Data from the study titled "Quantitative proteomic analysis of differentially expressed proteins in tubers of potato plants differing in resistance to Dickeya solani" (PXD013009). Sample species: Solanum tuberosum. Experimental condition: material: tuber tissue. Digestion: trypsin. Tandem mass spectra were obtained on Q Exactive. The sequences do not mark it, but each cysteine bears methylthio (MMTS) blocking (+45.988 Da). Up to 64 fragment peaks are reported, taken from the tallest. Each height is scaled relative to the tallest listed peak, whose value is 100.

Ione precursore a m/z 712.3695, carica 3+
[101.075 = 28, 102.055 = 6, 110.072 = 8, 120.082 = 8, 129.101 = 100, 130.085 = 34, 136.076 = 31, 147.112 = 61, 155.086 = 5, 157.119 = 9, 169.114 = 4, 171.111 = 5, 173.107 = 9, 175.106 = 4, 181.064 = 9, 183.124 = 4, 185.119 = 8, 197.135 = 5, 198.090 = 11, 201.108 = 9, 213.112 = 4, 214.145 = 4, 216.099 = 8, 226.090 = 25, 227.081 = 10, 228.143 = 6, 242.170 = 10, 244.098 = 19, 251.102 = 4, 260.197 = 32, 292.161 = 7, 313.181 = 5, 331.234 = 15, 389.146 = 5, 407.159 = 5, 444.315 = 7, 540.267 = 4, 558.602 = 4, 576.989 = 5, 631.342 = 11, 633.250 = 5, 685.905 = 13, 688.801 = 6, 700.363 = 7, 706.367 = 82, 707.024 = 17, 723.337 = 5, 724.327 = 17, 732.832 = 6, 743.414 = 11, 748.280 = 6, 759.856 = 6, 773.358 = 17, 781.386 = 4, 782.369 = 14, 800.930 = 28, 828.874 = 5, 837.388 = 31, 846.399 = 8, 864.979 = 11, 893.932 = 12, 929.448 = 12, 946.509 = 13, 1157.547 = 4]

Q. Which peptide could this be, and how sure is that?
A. QDYKDDITREEAVQLALK 0.99

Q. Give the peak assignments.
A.
- 147.112: y1+
- 260.197: y2+
- 331.234: y3+
- 444.315: y4+
- 685.905: y12++
- 743.414: y13++
- 800.930: y14++
- 864.979: y15++
- 576.989: y15+++
- 946.509: y16++
- 631.342: y16+++
- 407.159: b3+
- 732.832: b12++
- 782.369: b13++
- 846.399: b14++
- 129.101: y1-H2O+
- 130.085: y1-NH3+
- 389.146: b3-H2O+
- 633.250: b5-NH3+
- 748.280: b6-NH3+
- 688.801: b11-NH3++
- 724.327: b12-NH3++
- 773.358: b13-H2O++
- 837.388: b14-H2O++
- 893.932: b15-H2O++
- 929.448: b16-H2O++
- 216.099: a2+
- 706.367: parent-H2O+++
- 171.111: int(AV)
- 102.055: immonium E
- 136.076: immonium Y